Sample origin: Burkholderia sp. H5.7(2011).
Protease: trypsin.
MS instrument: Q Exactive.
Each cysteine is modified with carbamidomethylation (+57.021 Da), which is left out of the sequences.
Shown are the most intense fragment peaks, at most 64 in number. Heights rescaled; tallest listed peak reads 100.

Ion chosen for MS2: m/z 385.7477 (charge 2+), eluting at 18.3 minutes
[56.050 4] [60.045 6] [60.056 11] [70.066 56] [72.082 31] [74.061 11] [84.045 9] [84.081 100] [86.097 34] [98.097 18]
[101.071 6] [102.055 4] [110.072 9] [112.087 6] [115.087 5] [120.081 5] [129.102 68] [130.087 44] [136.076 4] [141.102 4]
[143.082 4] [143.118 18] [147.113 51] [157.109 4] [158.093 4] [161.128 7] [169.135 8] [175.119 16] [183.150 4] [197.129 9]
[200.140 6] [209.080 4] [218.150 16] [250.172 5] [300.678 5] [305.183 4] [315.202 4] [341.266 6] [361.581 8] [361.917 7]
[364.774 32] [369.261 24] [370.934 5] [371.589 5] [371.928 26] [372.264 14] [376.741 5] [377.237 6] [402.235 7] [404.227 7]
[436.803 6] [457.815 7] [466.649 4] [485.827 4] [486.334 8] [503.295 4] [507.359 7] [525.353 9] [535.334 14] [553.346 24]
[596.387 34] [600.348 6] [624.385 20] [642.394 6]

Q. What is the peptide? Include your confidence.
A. RVLPSAK, 0.90

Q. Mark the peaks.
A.
| m/z | ion |
|---|---|
| 84.081 | Imm-K-NH3 |
| 129.102 | y1-H2O |
| 70.066 | Imm-P |
| 147.113 | y1 |
| 130.087 | y1-NH3 |
| 596.387 | a6 |
| 86.097 | Imm-L/I |
| 72.082 | Imm-V |
| 553.346 | b5 |
| 369.261 | b3 |
| 624.385 | b6 |
| 218.150 | y2 |
| 535.334 | b5-H2O |
| 525.353 | a5 |
| 402.235 | y4 |
| 341.266 | a3 |
| 112.087 | Imm-R-NH3 |
| 200.140 | y2-H2O |
| 60.045 | Imm-S |
| 377.237 | parent-NH3 2+ |
| 376.741 | parent-H2O 2+ |
| 305.183 | y3 |

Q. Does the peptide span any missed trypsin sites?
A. 1 altogether: after R1.

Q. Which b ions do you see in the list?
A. b3, b5 and b6.